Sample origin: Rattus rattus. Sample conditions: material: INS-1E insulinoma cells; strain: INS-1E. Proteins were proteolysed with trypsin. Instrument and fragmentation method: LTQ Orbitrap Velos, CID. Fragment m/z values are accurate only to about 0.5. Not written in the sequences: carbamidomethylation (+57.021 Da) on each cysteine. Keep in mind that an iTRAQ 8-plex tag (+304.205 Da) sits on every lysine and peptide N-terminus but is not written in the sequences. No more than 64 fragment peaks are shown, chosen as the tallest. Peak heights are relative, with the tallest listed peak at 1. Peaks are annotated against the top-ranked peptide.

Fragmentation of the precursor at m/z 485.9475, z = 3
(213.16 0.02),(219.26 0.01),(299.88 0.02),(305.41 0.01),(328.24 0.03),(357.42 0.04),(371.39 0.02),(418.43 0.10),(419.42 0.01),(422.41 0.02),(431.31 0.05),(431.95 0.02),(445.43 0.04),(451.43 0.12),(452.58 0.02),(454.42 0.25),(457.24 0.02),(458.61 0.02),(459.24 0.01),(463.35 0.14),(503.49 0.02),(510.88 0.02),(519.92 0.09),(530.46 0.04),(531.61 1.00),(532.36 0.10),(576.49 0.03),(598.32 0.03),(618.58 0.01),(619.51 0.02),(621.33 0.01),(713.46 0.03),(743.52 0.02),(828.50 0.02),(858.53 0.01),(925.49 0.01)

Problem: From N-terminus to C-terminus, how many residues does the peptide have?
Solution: 7 residues in total.

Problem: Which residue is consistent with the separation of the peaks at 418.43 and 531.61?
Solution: Spacing 113.18 -> leucine or isoleucine (L/I), residue mass 113.08.

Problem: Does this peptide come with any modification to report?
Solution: Yes, oxidation on M6.

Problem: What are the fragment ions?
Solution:
531.61: b2+
454.42: y5-H2O++
463.35: y5++
451.43: y1+
418.43: b1+
519.92: y6++
357.42: y3++
598.32: y2+
713.46: y3+
743.52: b4+
452.58: y1+ isotope
299.88: y2++
510.88: y6-H2O++
828.50: y4+
858.53: b5+
419.42: b1+ isotope

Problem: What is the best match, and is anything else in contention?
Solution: {"LLPDDM[Oxidation]K": "99%"}

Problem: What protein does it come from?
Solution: Long-chain-fatty-acid--CoA ligase 5 (Acsl5, O88813, Rattus norvegicus), residues 335 to 341.